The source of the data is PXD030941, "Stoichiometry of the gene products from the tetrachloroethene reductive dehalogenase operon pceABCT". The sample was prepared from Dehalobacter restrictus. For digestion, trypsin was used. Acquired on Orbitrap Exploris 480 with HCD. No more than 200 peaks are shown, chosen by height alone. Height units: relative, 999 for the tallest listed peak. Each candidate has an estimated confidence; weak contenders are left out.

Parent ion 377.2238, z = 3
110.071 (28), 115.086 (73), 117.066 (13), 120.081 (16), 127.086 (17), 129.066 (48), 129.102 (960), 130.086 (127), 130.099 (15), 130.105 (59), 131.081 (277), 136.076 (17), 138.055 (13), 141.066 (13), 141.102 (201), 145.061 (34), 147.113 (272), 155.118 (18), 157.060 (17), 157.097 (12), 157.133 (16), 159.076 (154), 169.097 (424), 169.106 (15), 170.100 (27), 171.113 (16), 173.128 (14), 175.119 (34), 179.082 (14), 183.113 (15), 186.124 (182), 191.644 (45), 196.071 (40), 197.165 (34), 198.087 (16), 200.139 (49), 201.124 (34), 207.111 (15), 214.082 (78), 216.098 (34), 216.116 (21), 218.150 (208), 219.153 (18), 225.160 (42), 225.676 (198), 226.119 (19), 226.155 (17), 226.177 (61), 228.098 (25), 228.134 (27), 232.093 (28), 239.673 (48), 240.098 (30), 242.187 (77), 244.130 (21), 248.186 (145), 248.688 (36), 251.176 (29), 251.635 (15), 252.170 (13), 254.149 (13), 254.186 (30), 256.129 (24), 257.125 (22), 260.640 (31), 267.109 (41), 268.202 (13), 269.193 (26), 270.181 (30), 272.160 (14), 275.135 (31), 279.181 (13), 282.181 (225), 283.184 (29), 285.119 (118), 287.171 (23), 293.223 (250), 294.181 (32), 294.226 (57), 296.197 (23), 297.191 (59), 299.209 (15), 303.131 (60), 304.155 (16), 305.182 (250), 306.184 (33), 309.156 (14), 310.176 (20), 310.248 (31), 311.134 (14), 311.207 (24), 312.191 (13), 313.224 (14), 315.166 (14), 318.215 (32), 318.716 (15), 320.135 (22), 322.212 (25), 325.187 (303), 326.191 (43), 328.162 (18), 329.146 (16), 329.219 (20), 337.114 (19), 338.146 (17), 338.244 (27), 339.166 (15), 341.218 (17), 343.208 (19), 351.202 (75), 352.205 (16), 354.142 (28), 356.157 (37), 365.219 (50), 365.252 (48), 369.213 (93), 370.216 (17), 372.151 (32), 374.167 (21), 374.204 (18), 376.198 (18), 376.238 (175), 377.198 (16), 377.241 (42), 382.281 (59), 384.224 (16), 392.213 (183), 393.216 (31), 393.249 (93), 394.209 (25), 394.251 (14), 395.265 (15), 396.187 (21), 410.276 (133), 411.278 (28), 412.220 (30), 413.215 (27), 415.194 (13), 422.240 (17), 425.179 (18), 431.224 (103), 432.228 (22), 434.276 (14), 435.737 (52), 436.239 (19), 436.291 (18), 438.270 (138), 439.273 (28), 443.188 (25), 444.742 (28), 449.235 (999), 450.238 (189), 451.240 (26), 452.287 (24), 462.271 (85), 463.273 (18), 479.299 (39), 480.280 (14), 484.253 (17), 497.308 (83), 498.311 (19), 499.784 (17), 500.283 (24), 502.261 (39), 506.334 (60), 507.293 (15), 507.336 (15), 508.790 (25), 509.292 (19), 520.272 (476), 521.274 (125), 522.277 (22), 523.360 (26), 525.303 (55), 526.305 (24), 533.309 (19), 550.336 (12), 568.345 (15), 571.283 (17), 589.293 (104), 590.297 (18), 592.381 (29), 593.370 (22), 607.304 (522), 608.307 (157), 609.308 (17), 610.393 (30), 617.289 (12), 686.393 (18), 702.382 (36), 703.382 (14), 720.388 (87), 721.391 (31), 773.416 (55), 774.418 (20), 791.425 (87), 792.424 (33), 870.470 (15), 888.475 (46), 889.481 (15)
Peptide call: LKPALSAGSSAK - 99%
Formula: C49H88N14O16
Precursor error: -0.6 ppm
Share of listed intensity explained: 66%
Cleavages seen: 11 of 11
Observed mass: 1128.650 Da
Stretches of unproven order: none
Peak identities: 117.07 int(GS-CO), 129.07 int(AG), 129.10 y1-H2O+, 130.09 y1-NH3+, 130.11 y1-H2O+ isotope, 131.08 int(SA-CO), 141.07 int(SA-H2O), 141.10 int(PA-CO), 145.06 int(GS), 147.11 y1+, 159.08 int(SA), 169.10 int(PA), 170.10 int(PA) isotope, 198.09 int(SAG-H2O), 200.14 y2-H2O+, 201.12 y2-NH3+, 214.08 int(GSS-H2O), 216.10 int(SAG), 216.12 y5-H2O++, 218.15 y2+, 219.15 y2+ isotope, 225.16 b2-NH3+, 226.16 int(KP), 232.09 int(GSS), 242.19 b2+, 251.64 y6-H2O++, 254.15 int(ALS-H2O), 260.64 y6++, 272.16 int(ALS), 282.18 int(PAL), 283.18 int(PAL) isotope, 287.17 y3-H2O+, 297.19 int(KPA), 303.13 int(SAGS), 304.16 y7++, 305.18 y3+, 306.18 y3+ isotope, 322.21 b3-NH3+, 341.22 b7++, 369.21 int(PALS), 370.22 int(PALS) isotope, 374.20 y4-H2O+, 382.28 a4+, 392.21 y4+, 393.22 y4+ isotope, 393.25 b4-NH3+, 394.25 b4-NH3+ isotope, 410.28 b4+, 411.28 b4+ isotope, 431.22 y5-H2O+, 432.23 y5-H2O+ isotope, 435.74 y10-H2O++, 436.24 y10-H2O++ isotope, 444.74 y10++, 449.24 y5+, 450.24 y5+ isotope, 451.24 y5+ 2nd isotope, 499.78 y11-H2O++, 502.26 y6-H2O+, 506.33 b5-NH3+, 507.34 b5-NH3+ isotope, 508.79 y11++, 509.29 y11++ isotope, 520.27 y6+, 521.27 y6+ isotope, 522.28 y6+ 2nd isotope, 523.36 b5+, 589.29 y7-H2O+, 590.30 y7-H2O+ isotope, 592.38 b6-H2O+, 593.37 b6-NH3+, 607.30 y7+, 608.31 y7+ isotope, 609.31 y7+ 2nd isotope, 610.39 b6+, 702.38 y8-H2O+, 703.38 y8-H2O+ isotope, 720.39 y8+, 721.39 y8+ isotope, 773.42 y9-H2O+, 774.42 y9-H2O+ isotope, 791.43 y9+, 792.42 y9+ isotope, 870.47 y10-H2O+, 888.48 y10+, 889.48 y10+ isotope